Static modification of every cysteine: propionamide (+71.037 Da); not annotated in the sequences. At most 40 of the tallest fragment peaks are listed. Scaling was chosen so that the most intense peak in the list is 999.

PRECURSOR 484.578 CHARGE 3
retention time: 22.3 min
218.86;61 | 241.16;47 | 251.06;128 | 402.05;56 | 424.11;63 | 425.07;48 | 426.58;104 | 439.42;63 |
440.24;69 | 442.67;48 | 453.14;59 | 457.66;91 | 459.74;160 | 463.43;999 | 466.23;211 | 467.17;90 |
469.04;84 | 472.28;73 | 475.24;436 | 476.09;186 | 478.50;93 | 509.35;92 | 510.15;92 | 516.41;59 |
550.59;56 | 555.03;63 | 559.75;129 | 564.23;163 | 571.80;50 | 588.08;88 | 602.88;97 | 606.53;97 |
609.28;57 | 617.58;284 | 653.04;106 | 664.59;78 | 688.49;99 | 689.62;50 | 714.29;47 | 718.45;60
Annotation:
- y7, 718.45
- y9²⁺ +AE, 459.74
- y11²⁺ +SI, 559.75
- y12²⁺ +D, 617.58
- y13²⁺ +A, 653.04
Putative peptide: M[+15.9949]ADSIAESTGAVKR
Conf.: 0.99
Mods: oxidation on M1
Monoisotopic mass: 1450.7086 Da
Matched intensity: 15%
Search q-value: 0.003
Source protein: Zinc ABC transporter substrate-binding protein (CPZ25_015310, A0A4P9CAK8)
Residues: 280-293
Organism: Eubacterium maltosivorans
Observed mass: 1450.712 Da

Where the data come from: The specimen is from Eubacterium maltosivorans. Eubacterium maltosivorans, a human intestinal acetogen, was grown on lactate plus acetate, on H2/CO2, or on glucose to find proteins involved in lactate use and in the Wood-Ljungdahl pathway. Cell proteomes from each growth condition (three biological replicates each) were compared. Recorded for this sample: material: cells; time: late exponential phase. Proteolysis was carried out with trypsin. Note that the data were acquired on LTQ Orbitrap with CID fragmentation. MS2 resolution: low (0.5 m/z tolerance).